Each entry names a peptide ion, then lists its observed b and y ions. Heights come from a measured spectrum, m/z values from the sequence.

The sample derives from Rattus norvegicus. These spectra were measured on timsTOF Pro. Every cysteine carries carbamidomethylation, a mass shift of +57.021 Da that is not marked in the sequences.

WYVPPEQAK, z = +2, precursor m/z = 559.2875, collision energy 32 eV
<pre>
669.357 1.00 y6
768.425 0.78 y7
572.304 0.71 y5
350.150 0.69 b2
931.488 0.39 y8
475.251 0.32 y4
971.462 0.20 b8
</pre>

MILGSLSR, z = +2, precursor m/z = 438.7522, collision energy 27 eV
<pre>
245.132 1.00 b2
632.373 0.55 y6
519.289 0.53 y5
375.235 0.51 y3
415.237 0.49 b4
745.457 0.36 y7
462.267 0.24 y4
</pre>

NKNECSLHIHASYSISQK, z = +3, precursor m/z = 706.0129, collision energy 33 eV
<pre>
937.447 1.00 y16^2+
652.812 0.59 b11^2+
883.452 0.56 y8
821.376 0.51 b14^2+
510.759 0.50 y9^2+
562.320 0.50 y5
983.436 0.34 b8
567.301 0.30 y10^2+
812.415 0.26 y7
1096.520 0.19 b9
486.231 0.17 b4
646.261 0.08 b5
</pre>

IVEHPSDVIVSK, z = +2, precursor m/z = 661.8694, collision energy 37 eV
<pre>
844.477 1.00 y8
663.346 0.54 b6
660.393 0.46 y6
234.145 0.43 y2
446.297 0.40 y4
877.441 0.31 b8
1176.626 0.30 b11
545.366 0.29 y5
479.261 0.28 b4
990.525 0.26 b9
1089.594 0.22 b10
1110.579 0.20 y10
778.373 0.17 b7
</pre>

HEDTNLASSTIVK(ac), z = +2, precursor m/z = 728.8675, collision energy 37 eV
<pre>
1075.599 1.00 y10
1190.626 0.97 y11
589.356 0.82 y5
676.388 0.82 y6
781.348 0.78 b7
597.226 0.73 b5
1056.459 0.14 b10
</pre>

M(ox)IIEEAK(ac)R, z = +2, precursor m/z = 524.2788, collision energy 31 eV
<pre>
674.347 1.00 y5
787.431 0.99 y6
374.211 0.84 b3
416.262 0.75 y3
900.515 0.73 y7
261.127 0.56 b2
545.304 0.29 y4
</pre>

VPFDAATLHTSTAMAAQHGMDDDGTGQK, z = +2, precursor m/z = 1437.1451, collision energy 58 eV
<pre>
605.289 1.00 y6
490.262 0.96 y5
966.383 0.91 y9
720.316 0.65 y7
815.430 0.51 b8
1312.653 0.32 b13
</pre>

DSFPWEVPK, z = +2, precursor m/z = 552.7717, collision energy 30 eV
<pre>
755.409 1.00 y6
658.356 0.37 y5
472.277 0.29 y4
902.477 0.27 y7
762.309 0.14 b6
244.166 0.13 y2
343.234 0.07 y3
</pre>

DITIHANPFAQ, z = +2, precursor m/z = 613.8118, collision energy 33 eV
<pre>
365.182 1.00 y3
1009.510 0.82 b9
580.309 0.81 b5
462.235 0.73 y4
330.166 0.46 b3
765.389 0.44 b7
1080.547 0.40 b10
862.442 0.35 b8
651.346 0.32 b6
998.505 0.23 y9
</pre>

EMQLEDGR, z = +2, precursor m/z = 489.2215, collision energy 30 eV
<pre>
717.353 1.00 y6
589.294 0.98 y5
476.210 0.70 y4
347.167 0.54 y3
232.140 0.24 y2
261.090 0.22 b2
389.149 0.18 b3
746.303 0.17 b6
502.233 0.13 b4
</pre>

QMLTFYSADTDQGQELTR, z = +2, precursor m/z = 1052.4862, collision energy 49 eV
<pre>
703.373 1.00 y6
260.106 0.84 b2
373.190 0.79 b3
518.293 0.65 y4
646.352 0.53 y5
942.439 0.53 b8
831.432 0.49 y7
276.167 0.48 y2
784.370 0.47 b6
1483.666 0.44 y13
1630.734 0.44 y14
946.459 0.43 y8
474.238 0.42 b4
1162.533 0.39 y10
1273.541 0.37 b11
871.402 0.31 b7
1047.506 0.27 y9
1320.603 0.27 y12
1233.571 0.24 y11
</pre>

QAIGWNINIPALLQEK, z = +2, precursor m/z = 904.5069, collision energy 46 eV
<pre>
517.298 1.00 y4
798.472 0.78 y7
1138.683 0.69 y10
1025.599 0.50 y9
701.419 0.47 y6
1010.542 0.36 b9
630.382 0.35 y5
670.331 0.35 b6
370.208 0.31 b4
1252.726 0.28 y11
897.458 0.27 b8
911.556 0.25 y8
</pre>

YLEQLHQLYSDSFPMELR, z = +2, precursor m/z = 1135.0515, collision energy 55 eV
<pre>
406.197 1.00 b3
288.203 0.77 y2
647.340 0.72 b5
417.246 0.69 y3
534.256 0.65 b4
879.439 0.65 y7
912.457 0.62 b7
645.339 0.60 y5
1188.605 0.60 b9
1025.542 0.47 b8
1357.646 0.45 y11
1622.763 0.44 y13
1485.704 0.42 y12
784.399 0.40 b6
1624.764 0.30 b13
1244.562 0.25 y10
1390.664 0.11 b11
</pre>